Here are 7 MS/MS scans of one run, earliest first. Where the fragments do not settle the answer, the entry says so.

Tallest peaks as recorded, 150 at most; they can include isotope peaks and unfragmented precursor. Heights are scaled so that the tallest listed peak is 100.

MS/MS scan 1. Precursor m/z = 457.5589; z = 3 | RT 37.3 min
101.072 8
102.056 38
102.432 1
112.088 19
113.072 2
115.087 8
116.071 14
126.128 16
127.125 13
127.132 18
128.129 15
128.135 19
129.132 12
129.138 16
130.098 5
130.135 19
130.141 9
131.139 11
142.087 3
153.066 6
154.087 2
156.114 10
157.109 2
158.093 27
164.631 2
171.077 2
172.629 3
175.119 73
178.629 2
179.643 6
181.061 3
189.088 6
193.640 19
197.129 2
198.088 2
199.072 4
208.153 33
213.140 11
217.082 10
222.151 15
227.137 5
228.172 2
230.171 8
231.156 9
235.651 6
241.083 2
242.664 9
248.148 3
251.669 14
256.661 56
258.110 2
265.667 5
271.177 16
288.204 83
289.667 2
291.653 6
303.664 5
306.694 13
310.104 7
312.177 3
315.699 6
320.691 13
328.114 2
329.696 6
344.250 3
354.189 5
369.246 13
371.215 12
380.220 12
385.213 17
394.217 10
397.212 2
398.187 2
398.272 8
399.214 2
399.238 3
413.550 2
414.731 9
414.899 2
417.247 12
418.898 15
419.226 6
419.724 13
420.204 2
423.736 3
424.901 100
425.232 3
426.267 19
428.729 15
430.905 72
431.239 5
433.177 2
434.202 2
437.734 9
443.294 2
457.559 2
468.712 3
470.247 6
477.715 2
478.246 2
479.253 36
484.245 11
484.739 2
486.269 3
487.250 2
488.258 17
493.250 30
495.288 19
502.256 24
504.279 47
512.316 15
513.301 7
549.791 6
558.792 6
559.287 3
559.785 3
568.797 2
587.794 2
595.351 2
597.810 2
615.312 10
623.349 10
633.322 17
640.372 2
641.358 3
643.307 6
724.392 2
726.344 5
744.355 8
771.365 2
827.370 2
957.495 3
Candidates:
  [TMT6plex]-RGS[Phospho]QESELR: 0.99
Modified residues: a TMT 6/10/11-plex tag on the N-terminus and phosphorylation on S3
Elemental formula: C49[13C]4H93N17[15N]O22P
Calculated mass: 1369.6554 Da
Matched intensity: 59%
Identified fragments: 175.119 y1, 288.204 y2, 417.247 y3, 504.279 y4, 633.322 y5, 193.640 b1^2+, 443.294 b2, 222.151 b2^2+, 434.202 b5^2+, 477.715 b6^2+, 157.109 y1-H2O, 158.093 y1-NH3, 271.177 y2-NH3, 399.238 y3-H2O, 486.269 y4-H2O, 487.250 y4-NH3, 615.312 y5-H2O, 744.355 y6-NH3, 426.267 b2-NH3, 512.316 b3-H3PO4, 256.661 b3-H3PO4^2+, 640.372 b4-H3PO4, 320.691 b4-H3PO4^2+, 385.213 b5-H3PO4^2+, 428.729 b6-H3PO4^2+, 468.712 b6-H2O^2+, 493.250 b7-H3PO4^2+, 549.791 b8-H3PO4^2+, 424.901 prec-H3PO4^3+, 457.559 prec^3+, 189.088 internal ES-CO, 199.072 internal ES-H2O, 217.082 internal ES, 258.110 internal QE, 101.072 immonium Q, 102.056 immonium E, 112.088 immonium R-NH3, 230.171 whole tag, 126.128 reporter, 127.125 reporter, 127.132 reporter, 128.129 reporter, 128.135 reporter, 129.132 reporter, 129.138 reporter, 130.135 reporter, 130.141 reporter, 131.139 reporter, 425.232 prec-H3PO4^3+ isotope

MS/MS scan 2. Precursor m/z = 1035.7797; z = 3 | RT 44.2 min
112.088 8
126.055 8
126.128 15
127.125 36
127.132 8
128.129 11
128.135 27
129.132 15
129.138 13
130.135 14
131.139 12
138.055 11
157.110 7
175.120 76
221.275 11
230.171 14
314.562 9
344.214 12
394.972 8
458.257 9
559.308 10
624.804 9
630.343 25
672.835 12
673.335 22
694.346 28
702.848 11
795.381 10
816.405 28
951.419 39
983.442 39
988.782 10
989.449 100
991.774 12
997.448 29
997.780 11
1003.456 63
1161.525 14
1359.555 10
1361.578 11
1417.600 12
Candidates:
  [TMT6plex]-NNTAADTEDEES[Phospho]DGEDRGGGTSGSLRR: 0.60
  [TMT6plex]-NNTAADTEDEESDGEDRGGGTSGS[Phospho]LRR: 0.10
  [TMT6plex]-NNTAADTEDEESDGEDRGGGTS[Phospho]GSLRR: 0.10
  [TMT6plex]-NNTAADTEDEESDGEDRGGGT[Phospho]SGSLRR: 0.05
Identified fragments (best match): 175.120 y1, 702.848 y14^2+, 344.214 b1, 458.257 b2, 559.308 b3, 630.343 b4, 816.405 b6, 1161.525 b9, 157.110 y1-H2O, 694.346 y14-NH3^2+, 112.088 immonium R-NH3, 230.171 whole tag, 126.128 reporter, 127.125 reporter, 127.132 reporter, 128.129 reporter, 128.135 reporter, 129.132 reporter, 129.138 reporter, 130.135 reporter, 131.139 reporter

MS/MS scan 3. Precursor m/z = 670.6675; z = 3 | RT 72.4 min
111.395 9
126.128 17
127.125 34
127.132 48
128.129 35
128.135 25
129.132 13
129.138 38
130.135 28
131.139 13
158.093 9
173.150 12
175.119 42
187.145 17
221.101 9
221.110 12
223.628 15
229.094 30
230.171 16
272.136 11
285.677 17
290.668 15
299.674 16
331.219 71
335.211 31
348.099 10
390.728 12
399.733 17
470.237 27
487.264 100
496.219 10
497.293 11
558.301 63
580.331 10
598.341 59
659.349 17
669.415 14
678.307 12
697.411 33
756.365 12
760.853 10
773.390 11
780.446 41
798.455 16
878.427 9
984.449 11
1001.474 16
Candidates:
  [TMT6plex]-TPS[Phospho]TVTLNNNTAPTNR: 0.75
  [TMT6plex]-TPST[Phospho]VTLNNNTAPTNR: 0.20
Identified fragments (best match): 175.119 y1, 487.264 y4, 558.301 y5, 659.349 y6, 773.390 y7, 1001.474 y9, 331.219 b1, 158.093 y1-NH3, 272.136 y2-NH3, 470.237 y4-NH3, 756.365 y7-NH3, 984.449 y9-NH3, 497.293 b3-H3PO4, 598.341 b4-H3PO4, 678.307 b4-H2O, 697.411 b5-H3PO4, 798.455 b6-H3PO4, 878.427 b6-H2O, 229.094 internal NN, 230.171 whole tag, 126.128 reporter, 127.125 reporter, 127.132 reporter, 128.129 reporter, 128.135 reporter, 129.132 reporter, 129.138 reporter, 130.135 reporter, 131.139 reporter

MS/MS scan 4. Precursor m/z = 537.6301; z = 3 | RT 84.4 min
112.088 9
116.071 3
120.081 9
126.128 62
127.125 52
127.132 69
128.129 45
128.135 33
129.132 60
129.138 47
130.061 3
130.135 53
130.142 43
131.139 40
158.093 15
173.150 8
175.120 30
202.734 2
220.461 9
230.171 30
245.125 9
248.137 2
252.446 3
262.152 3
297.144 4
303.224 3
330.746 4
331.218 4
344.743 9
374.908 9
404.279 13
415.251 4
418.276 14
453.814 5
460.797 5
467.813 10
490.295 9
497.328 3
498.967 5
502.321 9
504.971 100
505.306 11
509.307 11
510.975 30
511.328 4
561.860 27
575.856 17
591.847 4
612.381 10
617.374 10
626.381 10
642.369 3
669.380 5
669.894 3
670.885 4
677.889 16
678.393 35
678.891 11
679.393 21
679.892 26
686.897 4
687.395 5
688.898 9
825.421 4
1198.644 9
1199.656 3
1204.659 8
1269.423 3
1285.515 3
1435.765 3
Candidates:
  [TMT6plex]-TK[TMT6plex]FVS[Phospho]FTSR: 0.90
  [TMT6plex]-TK[TMT6plex]FVSFT[Phospho]SR: 0.05
Modified residues: a TMT 6/10/11-plex tag on the N-terminus, a TMT 6/10/11-plex tag on K2 and phosphorylation on S5
Elemental formula: C65[13C]8H118N15[15N]2O21P
Calculated mass: 1609.8635 Da
Matched intensity: 70%
Identified fragments (best match): 175.120 y1, 262.152 y2, 331.218 b1, 344.743 b2^2+, 418.276 b3^2+, 467.813 b4^2+, 158.093 y1-NH3, 245.125 y2-NH3, 825.421 y7-H3PO4, 591.847 y8-H3PO4^2+, 502.321 b5-H3PO4^2+, 575.856 b6-H3PO4^2+, 626.381 b7-H3PO4^2+, 669.894 b8-H3PO4^2+, 303.224 a1, 504.971 prec-H3PO4^3+, 112.088 immonium R-NH3, 120.081 immonium F, 230.171 whole tag, 126.128 reporter, 127.125 reporter, 127.132 reporter, 128.129 reporter, 128.135 reporter, 129.132 reporter, 129.138 reporter, 130.135 reporter, 130.142 reporter, 131.139 reporter, 505.306 prec-H3PO4^3+ isotope

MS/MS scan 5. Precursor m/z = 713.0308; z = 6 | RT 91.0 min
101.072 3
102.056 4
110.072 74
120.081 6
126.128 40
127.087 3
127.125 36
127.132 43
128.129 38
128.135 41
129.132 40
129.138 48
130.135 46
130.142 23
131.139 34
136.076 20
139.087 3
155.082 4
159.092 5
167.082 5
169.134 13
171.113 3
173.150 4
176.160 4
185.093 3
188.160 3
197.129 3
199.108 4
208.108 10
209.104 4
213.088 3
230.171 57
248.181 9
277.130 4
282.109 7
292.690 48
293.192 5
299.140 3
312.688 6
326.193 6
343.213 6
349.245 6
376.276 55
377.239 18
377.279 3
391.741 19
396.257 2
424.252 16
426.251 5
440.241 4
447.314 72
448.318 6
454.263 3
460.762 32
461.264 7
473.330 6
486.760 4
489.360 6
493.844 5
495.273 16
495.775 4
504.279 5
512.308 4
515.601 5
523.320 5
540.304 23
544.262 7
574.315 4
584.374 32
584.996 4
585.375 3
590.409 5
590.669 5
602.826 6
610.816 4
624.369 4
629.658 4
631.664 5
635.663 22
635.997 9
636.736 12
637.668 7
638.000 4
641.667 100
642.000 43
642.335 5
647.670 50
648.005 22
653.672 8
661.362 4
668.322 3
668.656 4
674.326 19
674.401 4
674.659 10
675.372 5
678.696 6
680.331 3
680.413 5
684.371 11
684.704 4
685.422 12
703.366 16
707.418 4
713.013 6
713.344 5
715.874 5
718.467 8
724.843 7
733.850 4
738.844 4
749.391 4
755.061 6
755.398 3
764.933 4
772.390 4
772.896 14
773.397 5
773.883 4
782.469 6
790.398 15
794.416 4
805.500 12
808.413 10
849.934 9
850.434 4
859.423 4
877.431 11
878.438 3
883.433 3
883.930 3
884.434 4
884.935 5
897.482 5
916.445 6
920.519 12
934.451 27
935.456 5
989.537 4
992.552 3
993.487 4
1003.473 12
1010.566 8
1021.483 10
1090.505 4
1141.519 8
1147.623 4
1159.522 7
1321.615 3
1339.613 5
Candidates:
  [TMT6plex]-GHVTWSLHGPENAT[Phospho]PVPDSPDGK[TMT6plex]SPDNHSQTLK[TMT6plex]: 0.85
  [TMT6plex]-GHVTWSLHGPENATPVPDS[Phospho]PDGK[TMT6plex]SPDNHSQTLK[TMT6plex]: 0.10
Modified residues: a TMT 6/10/11-plex tag on the N-terminus, phosphorylation on T14, a TMT 6/10/11-plex tag on K23 and a TMT 6/10/11-plex tag on K33
Elemental formula: C175[13C]12H290N48[15N]3O61P
Calculated mass: 4272.1209 Da
Matched intensity: 41%
Identified fragments (best match): 376.276 y1, 489.360 y2, 590.409 y3, 718.467 y4, 805.500 y5, 590.669 y12^3+, 661.362 y14^3+, 424.252 b2, 523.320 b3, 624.369 b4, 312.688 b4^2+, 897.482 b6, 1010.566 b7, 1147.623 b8, 574.315 b8^2+, 602.826 b9^2+, 715.874 b11^2+, 772.896 b12^2+, 515.601 b12^3+, 808.413 b13^2+, 440.241 b6-H2O^2+, 992.552 b7-H2O, 849.934 b14-H3PO4^2+, 396.257 a2, 101.072 immonium Q, 102.056 immonium E, 110.072 immonium H, 159.092 immonium W, 230.171 whole tag, 126.128 reporter, 127.125 reporter, 127.132 reporter, 128.129 reporter, 128.135 reporter, 129.132 reporter, 129.138 reporter, 130.135 reporter, 130.142 reporter, 131.139 reporter, 377.279 y1 isotope, 773.397 b12^2+ isotope, 850.434 b14-H3PO4^2+ isotope

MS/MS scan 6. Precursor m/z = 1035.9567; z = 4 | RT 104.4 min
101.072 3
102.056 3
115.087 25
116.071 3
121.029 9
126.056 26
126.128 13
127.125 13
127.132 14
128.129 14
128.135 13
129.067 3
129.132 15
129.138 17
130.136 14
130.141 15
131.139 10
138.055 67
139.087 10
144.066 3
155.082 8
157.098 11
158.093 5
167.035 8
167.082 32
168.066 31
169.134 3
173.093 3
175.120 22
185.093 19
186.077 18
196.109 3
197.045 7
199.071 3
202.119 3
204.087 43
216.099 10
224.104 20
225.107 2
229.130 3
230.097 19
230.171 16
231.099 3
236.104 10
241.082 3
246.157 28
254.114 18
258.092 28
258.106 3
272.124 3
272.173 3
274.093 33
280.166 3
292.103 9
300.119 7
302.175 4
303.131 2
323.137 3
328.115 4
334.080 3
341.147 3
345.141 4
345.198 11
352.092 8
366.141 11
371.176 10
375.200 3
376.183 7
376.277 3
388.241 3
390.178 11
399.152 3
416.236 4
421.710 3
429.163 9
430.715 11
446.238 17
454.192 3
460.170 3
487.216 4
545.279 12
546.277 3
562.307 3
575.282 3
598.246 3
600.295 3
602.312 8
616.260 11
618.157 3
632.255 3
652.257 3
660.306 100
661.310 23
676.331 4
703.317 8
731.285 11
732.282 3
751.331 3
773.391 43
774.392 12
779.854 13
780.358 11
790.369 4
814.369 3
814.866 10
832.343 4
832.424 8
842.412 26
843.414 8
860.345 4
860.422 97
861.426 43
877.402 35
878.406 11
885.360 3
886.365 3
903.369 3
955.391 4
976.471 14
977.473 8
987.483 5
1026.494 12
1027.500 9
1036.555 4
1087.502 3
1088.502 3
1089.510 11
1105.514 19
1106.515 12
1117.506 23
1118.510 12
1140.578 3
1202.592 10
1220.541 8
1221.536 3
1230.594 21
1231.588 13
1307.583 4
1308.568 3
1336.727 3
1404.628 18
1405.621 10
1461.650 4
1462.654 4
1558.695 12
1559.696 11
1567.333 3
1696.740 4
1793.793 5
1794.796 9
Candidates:
  [TMT6plex]-DAEDLSPC[Carbamidomethyl]LPSSSQEDTAVPSS[Phospho]PGPSDEVSNTEAEAR: 0.80
  [TMT6plex]-DAEDLSPC[Carbamidomethyl]LPSSSQEDTAVPS[Phospho]SPGPSDEVSNTEAEAR: 0.05
Identified fragments (best match): 175.120 y1, 246.157 y2, 375.200 y3, 446.238 y4, 575.282 y5, 676.331 y6, 790.369 y7, 877.402 y8, 976.471 y9, 1105.514 y10, 1220.541 y11, 1307.583 y12, 1404.628 y13, 1461.650 y14, 1558.695 y15, 779.854 y15^2+, 955.391 y18^2+, 345.198 b1, 416.236 b2, 545.279 b3, 660.306 b4, 773.391 b5, 860.422 b6, 1117.506 b8, 1230.594 b9, 158.093 y1-NH3, 229.130 y2-NH3, 1087.502 y10-H2O, 814.369 y16-H3PO4^2+, 842.412 b6-H2O, 388.241 a2, 832.424 a6, 1089.510 a8, 1202.592 a9, 155.082 internal PG, 157.098 internal SP-CO, 167.082 internal SP-H2O, 173.093 internal TA, 185.093 internal SP, 216.099 internal SQ, 230.097 internal PC[Carbamidomethyl]-CO, 231.099 internal TE, 254.114 internal PSS-H2O, 258.092 internal PC[Carbamidomethyl], 272.124 internal PSS, 300.119 internal PSD, 303.131 internal SSQ, 334.080 internal PSS[Phospho]-H2O, 345.141 internal SQE, 352.092 internal PSS[Phospho], 371.176 internal PC[Carbamidomethyl]L, 429.163 internal PSDE, 454.192 internal PGPSD, 460.170 internal SQED, 487.216 internal PSSSQ, 616.260 internal PSSSQE, 101.072 immonium Q, 102.056 immonium E, 230.171 whole tag, 126.128 reporter, 127.125 reporter, 127.132 reporter, 128.129 reporter, 128.135 reporter, 129.132 reporter, 129.138 reporter, 130.136 reporter, 130.141 reporter, 131.139 reporter, 546.277 b3 isotope, 661.310 b4 isotope, 774.392 b5 isotope, 780.358 y15^2+ isotope, 843.414 b6-H2O isotope, 861.426 b6 isotope, 878.406 y8 isotope, 977.473 y9 isotope, 1088.502 y10-H2O isotope, 1106.515 y10 isotope, 1118.510 b8 isotope, 1221.536 y11 isotope, 1231.588 b9 isotope, 1405.621 y13 isotope, 1462.654 y14 isotope, 1559.696 y15 isotope

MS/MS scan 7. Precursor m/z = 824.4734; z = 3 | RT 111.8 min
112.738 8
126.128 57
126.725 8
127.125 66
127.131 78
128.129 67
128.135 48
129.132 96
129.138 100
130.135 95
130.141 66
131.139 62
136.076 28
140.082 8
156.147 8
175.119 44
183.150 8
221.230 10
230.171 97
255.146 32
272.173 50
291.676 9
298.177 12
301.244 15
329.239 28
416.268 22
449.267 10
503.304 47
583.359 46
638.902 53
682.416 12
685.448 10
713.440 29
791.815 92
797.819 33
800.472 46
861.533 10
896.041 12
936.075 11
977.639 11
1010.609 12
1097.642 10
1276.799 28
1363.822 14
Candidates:
  [TMT6plex]-VSSPLSPLSPGIK[TMT6plex]S[Phospho]PTIPR: 0.99
Modified residues: a TMT 6/10/11-plex tag on the N-terminus, a TMT 6/10/11-plex tag on K13 and phosphorylation on S14
Elemental formula: C103[13C]8H190N25[15N]2O33P
Calculated mass: 2470.3966 Da
Matched intensity: 91%
Identified fragments: 175.119 y1, 272.173 y2, 583.359 y5, 329.239 b1, 416.268 b2, 503.304 b3, 713.440 b5, 800.472 b6, 1010.609 b8, 1097.642 b9, 861.533 b13^2+, 255.146 y2-NH3, 1276.799 y10-H3PO4, 638.902 y10-H3PO4^2+, 1363.822 y11-H3PO4, 682.416 y11-H3PO4^2+, 936.075 y16-H3PO4^2+, 896.041 b14-H3PO4^2+, 301.244 a1, 685.448 a5, 791.815 prec-H3PO4^3+, 298.177 internal SPL, 230.171 whole tag, 126.128 reporter, 127.125 reporter, 127.131 reporter, 128.129 reporter, 128.135 reporter, 129.132 reporter, 129.138 reporter, 130.135 reporter, 130.141 reporter, 131.139 reporter

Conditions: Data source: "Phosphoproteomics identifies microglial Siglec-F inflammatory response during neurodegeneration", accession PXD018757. Species of origin: Mus musculus. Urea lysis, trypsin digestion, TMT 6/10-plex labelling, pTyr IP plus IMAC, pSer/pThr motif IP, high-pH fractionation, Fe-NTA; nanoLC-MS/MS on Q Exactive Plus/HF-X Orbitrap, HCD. Digestion was done with trypsin. Fragmentation: HCD.